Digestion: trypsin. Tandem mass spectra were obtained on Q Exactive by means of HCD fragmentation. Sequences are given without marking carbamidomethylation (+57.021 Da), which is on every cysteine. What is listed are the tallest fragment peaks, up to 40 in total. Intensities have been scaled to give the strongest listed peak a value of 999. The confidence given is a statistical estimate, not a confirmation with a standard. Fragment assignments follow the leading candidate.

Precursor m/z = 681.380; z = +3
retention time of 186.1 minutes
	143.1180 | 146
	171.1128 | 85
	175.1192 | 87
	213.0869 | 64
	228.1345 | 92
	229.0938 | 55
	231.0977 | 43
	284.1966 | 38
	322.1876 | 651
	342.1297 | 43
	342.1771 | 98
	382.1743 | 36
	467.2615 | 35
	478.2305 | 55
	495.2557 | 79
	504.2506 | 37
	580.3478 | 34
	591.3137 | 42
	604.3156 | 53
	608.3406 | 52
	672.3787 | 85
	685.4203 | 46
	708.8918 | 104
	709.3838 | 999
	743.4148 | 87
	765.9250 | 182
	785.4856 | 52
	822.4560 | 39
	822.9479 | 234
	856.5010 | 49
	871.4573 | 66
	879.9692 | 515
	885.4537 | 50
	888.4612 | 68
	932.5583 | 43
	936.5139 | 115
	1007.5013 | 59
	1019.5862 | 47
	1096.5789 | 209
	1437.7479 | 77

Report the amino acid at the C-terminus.
R = arginine.

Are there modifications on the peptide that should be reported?
Yes, it has deamidation on N16.

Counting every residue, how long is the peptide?
Residue count: 18.

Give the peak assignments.
143.12 a2
171.11 b2
175.12 y1
213.09 internal PN[Deamidated]
228.13 internal IN
229.09 internal NN
284.20 b3
322.19 y2
342.18 internal INN
495.26 b5-NH3
604.32 y10^2+
608.34 b6-NH3
709.38 y12^2+
765.93 y13^2+
822.95 y14^2+
871.46 y15-NH3^2+
879.97 y15^2+
888.46 y8
936.51 y16^2+

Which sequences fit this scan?
GLINNLPLYRPGISPN[Deamidated]FR
Posterior probability: 0.99